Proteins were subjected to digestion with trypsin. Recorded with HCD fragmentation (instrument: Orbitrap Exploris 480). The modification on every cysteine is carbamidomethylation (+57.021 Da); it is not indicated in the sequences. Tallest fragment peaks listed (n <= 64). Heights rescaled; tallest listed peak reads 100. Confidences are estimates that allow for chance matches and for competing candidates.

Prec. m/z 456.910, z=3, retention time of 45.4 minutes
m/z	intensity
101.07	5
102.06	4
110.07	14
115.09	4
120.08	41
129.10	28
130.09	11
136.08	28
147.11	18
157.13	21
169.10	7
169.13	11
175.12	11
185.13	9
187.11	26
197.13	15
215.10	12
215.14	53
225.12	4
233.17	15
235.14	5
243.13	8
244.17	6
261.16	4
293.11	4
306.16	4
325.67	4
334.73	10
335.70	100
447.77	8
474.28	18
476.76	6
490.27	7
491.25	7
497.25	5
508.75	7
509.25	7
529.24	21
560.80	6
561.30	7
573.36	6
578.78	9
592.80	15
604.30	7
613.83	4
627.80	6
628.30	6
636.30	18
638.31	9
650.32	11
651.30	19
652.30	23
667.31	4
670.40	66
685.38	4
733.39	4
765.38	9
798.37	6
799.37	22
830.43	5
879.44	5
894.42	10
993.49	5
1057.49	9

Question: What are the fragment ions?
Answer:
mz,ion
120.08,imm F
129.10,y1-H2O
157.13,a2
147.11,y1
592.80,y10^2
110.07,imm H
130.09,y1-NH3
185.13,b2
490.27,b5
509.25,y8^2 isotope
561.30,y10-CH4SO^2 isotope
508.75,y8^2
560.80,y10-CH4SO^2
628.30,y11^2
101.07,imm Q
879.44,b8
733.39,b7-H2O

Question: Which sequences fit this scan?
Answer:
* LAPAHFNQPM(ox)VK	0.99

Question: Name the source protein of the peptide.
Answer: Nitroreductase family protein (HMPREF2531_05120, A0A139KNR4, Bacteroides intestinalis), residues 56 to 67 (shared; other genes: 4).

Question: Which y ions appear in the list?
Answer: y1, y8, y10 and y11.

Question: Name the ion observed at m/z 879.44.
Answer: That's b8 at m/z 879.44, in other words the first 8 residues (LAPAHFNQ), charge 1+.

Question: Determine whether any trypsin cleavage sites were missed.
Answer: Zero missed sites.